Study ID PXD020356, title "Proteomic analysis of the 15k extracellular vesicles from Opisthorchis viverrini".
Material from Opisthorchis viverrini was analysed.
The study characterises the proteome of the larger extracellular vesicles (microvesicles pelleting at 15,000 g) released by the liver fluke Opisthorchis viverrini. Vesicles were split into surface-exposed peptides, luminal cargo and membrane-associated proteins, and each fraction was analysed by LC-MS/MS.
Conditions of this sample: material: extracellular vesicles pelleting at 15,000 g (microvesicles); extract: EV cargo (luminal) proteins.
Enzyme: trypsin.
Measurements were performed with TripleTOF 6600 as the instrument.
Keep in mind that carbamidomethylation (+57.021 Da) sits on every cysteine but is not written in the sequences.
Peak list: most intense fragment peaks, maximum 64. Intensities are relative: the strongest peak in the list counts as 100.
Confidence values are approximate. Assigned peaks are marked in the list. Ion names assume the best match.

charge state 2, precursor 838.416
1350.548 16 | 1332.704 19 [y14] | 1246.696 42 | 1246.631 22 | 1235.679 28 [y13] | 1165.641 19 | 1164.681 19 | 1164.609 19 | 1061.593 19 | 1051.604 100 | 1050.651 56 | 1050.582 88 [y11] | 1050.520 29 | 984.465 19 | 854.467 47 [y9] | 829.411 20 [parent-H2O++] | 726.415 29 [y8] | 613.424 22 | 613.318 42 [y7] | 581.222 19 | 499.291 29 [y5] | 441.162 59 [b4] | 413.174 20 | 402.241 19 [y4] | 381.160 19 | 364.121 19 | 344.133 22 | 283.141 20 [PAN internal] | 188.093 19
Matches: {"(ac)-ADDPANPVQIGGPPSAK": "99%"}
PTMs: acetylation on the N-terminus | Calculated monoisotopic mass: 1674.8213 Da | Matched intensity: 44% | Bond coverage: 8 of 16 | Species: Opisthorchis viverrini | Stretches of unproven order: A1-D3, A5-N6, P7-V8, P14-K17